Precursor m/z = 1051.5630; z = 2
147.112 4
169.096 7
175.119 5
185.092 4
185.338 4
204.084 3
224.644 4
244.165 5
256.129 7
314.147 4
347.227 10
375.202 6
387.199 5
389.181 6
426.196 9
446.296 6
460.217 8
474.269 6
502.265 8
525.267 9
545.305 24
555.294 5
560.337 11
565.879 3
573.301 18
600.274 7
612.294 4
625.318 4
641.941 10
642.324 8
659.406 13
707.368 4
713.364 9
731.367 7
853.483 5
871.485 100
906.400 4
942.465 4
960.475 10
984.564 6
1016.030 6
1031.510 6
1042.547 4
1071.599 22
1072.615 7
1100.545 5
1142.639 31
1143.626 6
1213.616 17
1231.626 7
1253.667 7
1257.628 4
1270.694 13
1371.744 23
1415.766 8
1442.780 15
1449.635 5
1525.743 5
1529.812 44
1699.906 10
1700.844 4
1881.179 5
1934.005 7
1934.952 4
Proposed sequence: APSFGISATQASIPDVNVSLK [99%]
PTMs: none | Share of listed intensity explained: 80% | Cleavages seen: 18 of 20 | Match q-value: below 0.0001 | Protein match: AHNAK nucleoprotein (AHNAK, A0A8C0MJ24) | Position in protein: 5429-5449 | Observed mass: 2101.111 Da
Annotated peaks: y1+ at 147.112, y3+ at 347.227, y4+ at 446.296, y5+ at 560.337, y6+ at 659.406, y8+ at 871.485, y9+ at 984.564, y10+ at 1071.599, y11+ at 1142.639, y12+ at 1270.694, y13+ at 1371.744, y14+ at 1442.780, y15+ at 1529.812, y17+ at 1699.906, y19+ at 1934.005, y20++ at 1016.030, b2+ at 169.096, b3+ at 256.129, b5+ at 460.217, b6+ at 573.301, b8+ at 731.367, b10+ at 960.475, b11+ at 1031.510, b13+ at 1231.626, y12-NH3+ at 1253.667, b6-H2O+ at 555.294, b7-H2O+ at 642.324, b8-H2O+ at 713.364, b10-H2O+ at 942.465, b13-H2O+ at 1213.616, b16-NH3+ at 1525.743, a6+ at 545.305, parent-H2O++ at 1042.547, internal PS at 185.092, internal PSFG at 389.181, internal PDVN at 426.196, internal PSFGI at 502.265, internal PDVNV at 525.267, internal PDVNVS at 612.294

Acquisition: The sample material stems from Canis lupus lupus. Proteins extracted in urea/TEAB with protease inhibitor (EasyPep kit), reduced with TCEP, alkylated with iodoacetamide, digested 3 h, cleaned up, dried and resuspended in 0.1% formic acid; analysed on a Q Exactive. Protease used: trypsin. The instrument in this experiment was Q Exactive.